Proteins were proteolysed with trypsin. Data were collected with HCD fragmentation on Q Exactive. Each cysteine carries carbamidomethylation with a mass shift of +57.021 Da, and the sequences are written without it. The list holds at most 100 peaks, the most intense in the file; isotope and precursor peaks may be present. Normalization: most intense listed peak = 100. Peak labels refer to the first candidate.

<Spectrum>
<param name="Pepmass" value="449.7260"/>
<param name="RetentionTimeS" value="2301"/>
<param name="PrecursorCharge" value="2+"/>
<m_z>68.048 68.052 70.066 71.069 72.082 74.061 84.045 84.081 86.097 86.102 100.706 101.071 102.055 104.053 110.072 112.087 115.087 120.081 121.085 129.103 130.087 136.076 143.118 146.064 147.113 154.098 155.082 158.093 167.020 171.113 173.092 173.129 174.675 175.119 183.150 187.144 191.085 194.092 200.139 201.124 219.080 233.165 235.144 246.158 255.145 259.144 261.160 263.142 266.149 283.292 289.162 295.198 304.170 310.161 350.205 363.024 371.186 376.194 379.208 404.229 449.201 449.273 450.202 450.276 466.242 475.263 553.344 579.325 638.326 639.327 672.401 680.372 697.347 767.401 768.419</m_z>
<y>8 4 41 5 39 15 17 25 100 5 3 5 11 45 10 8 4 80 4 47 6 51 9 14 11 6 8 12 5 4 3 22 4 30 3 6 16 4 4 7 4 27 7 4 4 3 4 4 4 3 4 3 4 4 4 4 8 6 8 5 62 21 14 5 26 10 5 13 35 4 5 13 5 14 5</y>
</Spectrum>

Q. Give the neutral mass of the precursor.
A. In daltons, 897.437, from (m/z − 1.00728) × 2.

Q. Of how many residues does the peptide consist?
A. Peptide length = 8 residues.

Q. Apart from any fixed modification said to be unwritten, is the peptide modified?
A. None to report.

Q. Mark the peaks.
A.
y1 +R	175.119
y3 +GF	379.208
y4 +S	466.242
y5 +L	579.325
y6 +T	680.372
y7 +S	767.401
b2 +MS	219.080
y1-NH3	158.093
a2	191.085
T immonium	74.061
L/I immonium	86.097
M immonium	104.053
R-NH3 immonium	112.087
F immonium	120.081
F immonium isotope	121.085

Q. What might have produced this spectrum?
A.
1. MSTLSGFR 0.99

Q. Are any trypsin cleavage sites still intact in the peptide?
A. It has none.

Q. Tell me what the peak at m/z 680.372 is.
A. It is y6 at m/z 680.372: the last 6 residues (TLSGFR), charge 1+.

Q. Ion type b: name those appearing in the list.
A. b2.

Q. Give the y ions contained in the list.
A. y1, y3, y4, y5, y6 and y7.